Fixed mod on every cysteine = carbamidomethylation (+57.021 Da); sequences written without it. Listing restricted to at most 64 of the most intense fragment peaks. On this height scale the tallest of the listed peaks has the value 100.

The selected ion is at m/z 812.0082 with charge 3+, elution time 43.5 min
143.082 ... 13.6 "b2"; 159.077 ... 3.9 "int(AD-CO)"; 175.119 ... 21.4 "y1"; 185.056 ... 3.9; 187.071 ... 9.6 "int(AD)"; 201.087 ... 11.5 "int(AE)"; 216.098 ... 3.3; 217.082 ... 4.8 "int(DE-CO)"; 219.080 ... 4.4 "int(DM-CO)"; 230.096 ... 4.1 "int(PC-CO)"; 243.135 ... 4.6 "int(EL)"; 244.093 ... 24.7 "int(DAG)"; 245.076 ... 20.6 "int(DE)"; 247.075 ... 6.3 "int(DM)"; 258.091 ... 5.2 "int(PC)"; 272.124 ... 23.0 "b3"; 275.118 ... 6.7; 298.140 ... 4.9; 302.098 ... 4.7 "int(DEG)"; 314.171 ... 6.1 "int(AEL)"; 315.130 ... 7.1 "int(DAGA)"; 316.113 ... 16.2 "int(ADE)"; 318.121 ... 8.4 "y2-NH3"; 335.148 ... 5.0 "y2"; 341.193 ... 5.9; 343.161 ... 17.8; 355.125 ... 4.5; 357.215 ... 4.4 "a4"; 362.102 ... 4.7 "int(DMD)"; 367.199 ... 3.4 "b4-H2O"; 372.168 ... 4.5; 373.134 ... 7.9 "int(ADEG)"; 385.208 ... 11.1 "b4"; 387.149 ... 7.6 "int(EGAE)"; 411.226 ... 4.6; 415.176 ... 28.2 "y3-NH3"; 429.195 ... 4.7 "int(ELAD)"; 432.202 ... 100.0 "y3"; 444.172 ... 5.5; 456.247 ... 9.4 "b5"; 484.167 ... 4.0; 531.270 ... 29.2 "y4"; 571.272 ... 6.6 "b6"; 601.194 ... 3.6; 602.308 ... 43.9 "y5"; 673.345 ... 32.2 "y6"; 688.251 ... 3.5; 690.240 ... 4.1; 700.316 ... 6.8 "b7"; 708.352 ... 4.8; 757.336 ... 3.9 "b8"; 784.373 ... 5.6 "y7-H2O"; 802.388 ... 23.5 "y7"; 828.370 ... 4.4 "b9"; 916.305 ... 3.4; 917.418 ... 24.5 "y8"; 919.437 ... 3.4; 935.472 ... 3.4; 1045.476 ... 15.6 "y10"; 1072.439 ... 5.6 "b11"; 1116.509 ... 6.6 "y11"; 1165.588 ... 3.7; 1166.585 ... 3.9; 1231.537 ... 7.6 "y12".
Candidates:
1. AAELADEGAEDMDAGADEAAVPCR: 99%
Precursor mass error: -1.3 ppm | Cleavages seen: 20 of 23 | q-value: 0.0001 | Source protein: Mitochondrial acidic protein mam33 (MMYC01_208222, A0A175VTP0) | Location: 168-191 | Taxon: Madurella mycetomatis | Stretches of unproven order: E10-D11, G15-A16

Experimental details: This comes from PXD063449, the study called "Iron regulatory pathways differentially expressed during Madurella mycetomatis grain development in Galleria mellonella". The sample is from Madurella mycetomatis. Sample conditions: strain: MM55; material: mycelia; treatment: iron limitation; time: 7 days; medium: iron-deplete yeast nitrogen base with glucose and glutamine, pH 6.5; extract: SDS lysate, FASP tryptic digest. Cleaved with trypsin. Fragmentation: HCD; instrument: Q Exactive.